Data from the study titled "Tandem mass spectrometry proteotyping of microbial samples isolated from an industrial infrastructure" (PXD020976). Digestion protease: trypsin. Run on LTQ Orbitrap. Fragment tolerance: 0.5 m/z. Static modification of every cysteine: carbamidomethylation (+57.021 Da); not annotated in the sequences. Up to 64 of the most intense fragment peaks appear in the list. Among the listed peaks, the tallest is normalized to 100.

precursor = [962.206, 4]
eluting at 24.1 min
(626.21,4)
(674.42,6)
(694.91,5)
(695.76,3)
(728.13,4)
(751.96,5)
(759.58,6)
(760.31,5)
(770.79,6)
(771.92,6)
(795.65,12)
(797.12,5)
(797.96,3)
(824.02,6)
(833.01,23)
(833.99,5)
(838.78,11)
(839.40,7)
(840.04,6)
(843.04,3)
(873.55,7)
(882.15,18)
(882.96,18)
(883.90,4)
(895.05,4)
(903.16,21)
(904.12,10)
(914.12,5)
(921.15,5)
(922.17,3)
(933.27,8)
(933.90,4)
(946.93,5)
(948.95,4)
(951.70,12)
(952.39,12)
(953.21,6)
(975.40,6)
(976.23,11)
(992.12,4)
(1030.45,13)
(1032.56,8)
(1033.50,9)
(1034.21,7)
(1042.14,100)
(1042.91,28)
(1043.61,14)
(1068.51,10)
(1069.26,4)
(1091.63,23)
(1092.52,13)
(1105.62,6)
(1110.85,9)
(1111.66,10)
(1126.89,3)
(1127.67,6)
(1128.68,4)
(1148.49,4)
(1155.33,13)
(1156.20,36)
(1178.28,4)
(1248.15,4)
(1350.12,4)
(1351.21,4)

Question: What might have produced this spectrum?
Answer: EWSLGANYAGGPFSVGAVYDQSNQTTIATADNKEQR
Confidence: near certain, 99%

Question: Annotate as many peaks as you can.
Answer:
  1042.14 y18(2+)
  833.01 y23(3+) or b17(2+)
  1091.63 y19(2+)
  903.16 y16(2+)
  882.15 y24(3+) or b18(2+)
  1030.45 y29(3+)
  795.65 y14(2+)
  952.39 y27(3+)
  1068.51 y30(3+)
  1032.56 y9
  933.27 y26(3+)
  975.40 b9-NH3